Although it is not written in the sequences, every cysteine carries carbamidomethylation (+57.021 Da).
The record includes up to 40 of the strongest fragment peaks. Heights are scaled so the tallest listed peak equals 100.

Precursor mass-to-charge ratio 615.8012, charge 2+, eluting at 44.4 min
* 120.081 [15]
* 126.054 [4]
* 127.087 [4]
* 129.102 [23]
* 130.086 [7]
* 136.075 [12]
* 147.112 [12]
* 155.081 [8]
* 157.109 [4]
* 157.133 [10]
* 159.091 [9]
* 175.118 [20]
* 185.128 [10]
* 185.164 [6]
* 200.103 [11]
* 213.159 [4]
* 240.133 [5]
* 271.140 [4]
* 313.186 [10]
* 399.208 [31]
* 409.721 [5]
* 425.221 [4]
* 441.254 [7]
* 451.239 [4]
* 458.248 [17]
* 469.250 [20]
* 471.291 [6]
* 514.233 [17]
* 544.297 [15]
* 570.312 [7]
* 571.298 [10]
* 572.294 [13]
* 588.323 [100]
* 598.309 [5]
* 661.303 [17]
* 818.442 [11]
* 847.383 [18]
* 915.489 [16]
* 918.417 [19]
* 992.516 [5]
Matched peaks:
mz,ion
175.12,y1
399.21,y3
514.23,y4
661.30,y5
847.38,y6
918.42,y7
185.13,b2
313.19,b3
157.11,y1-H2O
157.13,a2
271.14,internal AQA
120.08,immonium F
159.09,immonium W
Best candidate: LAQAWFN[Deamidated]SHR
ID confidence: firm
Could also be: nothing close
Modifications: deamidation on N7 | Chemical formula: C56H79N17O15 | Calculated mass: 1229.5942 Da | Precursor mass error: -5.1 ppm | Backbone bonds with an ion: 7 of 9 | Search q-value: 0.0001 | Taxon: Mus musculus | Observed mass: 1229.588 Da

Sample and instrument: Biological source: Mus musculus. Protein cleavage by trypsin. The mass spectrometer used was Q Exactive HF, with HCD as the fragmentation method.